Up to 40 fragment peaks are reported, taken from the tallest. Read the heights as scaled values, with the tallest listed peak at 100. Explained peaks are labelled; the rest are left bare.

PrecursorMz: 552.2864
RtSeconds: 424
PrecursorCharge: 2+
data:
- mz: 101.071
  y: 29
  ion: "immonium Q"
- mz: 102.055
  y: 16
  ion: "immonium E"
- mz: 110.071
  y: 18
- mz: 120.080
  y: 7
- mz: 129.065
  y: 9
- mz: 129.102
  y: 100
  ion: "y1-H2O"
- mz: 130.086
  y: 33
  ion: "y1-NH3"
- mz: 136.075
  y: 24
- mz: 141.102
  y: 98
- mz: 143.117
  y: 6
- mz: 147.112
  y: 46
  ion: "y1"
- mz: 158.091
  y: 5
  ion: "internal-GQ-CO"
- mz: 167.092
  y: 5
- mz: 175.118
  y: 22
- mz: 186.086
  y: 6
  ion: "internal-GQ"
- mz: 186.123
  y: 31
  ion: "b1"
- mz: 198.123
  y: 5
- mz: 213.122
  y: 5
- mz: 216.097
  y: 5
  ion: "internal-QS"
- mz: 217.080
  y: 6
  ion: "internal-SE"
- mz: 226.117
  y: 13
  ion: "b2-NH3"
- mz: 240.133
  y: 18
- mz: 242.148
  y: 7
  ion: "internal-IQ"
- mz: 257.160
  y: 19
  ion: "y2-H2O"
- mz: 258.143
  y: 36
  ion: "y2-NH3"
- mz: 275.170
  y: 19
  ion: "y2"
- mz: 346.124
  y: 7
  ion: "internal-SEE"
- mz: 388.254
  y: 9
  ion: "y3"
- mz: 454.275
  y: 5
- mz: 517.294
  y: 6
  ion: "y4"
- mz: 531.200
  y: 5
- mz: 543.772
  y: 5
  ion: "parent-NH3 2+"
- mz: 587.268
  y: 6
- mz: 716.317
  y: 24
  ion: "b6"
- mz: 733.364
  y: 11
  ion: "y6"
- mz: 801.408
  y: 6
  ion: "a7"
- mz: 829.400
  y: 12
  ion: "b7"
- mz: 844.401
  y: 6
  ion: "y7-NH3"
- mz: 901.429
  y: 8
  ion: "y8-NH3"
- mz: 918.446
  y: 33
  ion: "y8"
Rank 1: [Carbamidomethyl]-KGQSEEIQK
ID confidence: leaning
Also possible: K[Carbamidomethyl]GQSEEIQK (doubtful)

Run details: organism=Homo sapiens. Cleaved with trypsin. The instrument was Q Exactive, and the fragmentation method was HCD.